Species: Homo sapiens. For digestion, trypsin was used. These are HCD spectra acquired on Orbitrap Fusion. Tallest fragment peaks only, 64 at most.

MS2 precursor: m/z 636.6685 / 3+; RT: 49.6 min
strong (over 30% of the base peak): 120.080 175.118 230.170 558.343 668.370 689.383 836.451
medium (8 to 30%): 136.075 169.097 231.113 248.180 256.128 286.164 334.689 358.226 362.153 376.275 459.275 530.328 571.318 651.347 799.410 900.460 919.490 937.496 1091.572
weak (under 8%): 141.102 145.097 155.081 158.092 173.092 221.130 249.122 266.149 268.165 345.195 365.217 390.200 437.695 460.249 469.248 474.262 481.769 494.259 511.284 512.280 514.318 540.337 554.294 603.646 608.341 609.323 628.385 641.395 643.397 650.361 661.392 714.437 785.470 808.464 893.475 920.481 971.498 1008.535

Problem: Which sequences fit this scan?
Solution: [TMT6plex]-QTVMFTATMPPAVER
Confidence in the match: 0.99
Not ruled out: n/a

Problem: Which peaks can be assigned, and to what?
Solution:
120.080,imm. F
141.102,int(PA-CO)
145.097,int(TA-CO)
155.081,int(TA-H2O)
158.092,y_1-NH3
169.097,int(PA)
173.092,int(TA)
175.118,y_1
230.170,whole tag
231.113,int(FT-H2O)
249.122,int(FT)
266.149,int(PPA)
268.165,int(PAV)
286.164,y_5++
334.689,y_6++
358.226,b_1
365.217,int(PPAV)
459.275,b_2
474.262,y_4
494.259,int(PPAVE)
540.337,b_3-H2O
554.294,y_5-NH3
558.343,b_3
571.318,y_5
650.361,y_6-H2O
651.347,y_6-NH3
661.392,a_4
668.370,y_6
689.383,b_4
799.410,y_7
836.451,b_5
900.460,y_8
919.490,b_6-H2O
937.496,b_6
971.498,y_9
1008.535,b_7
1091.572,b_8-H2O

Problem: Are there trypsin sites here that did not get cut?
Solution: Zero.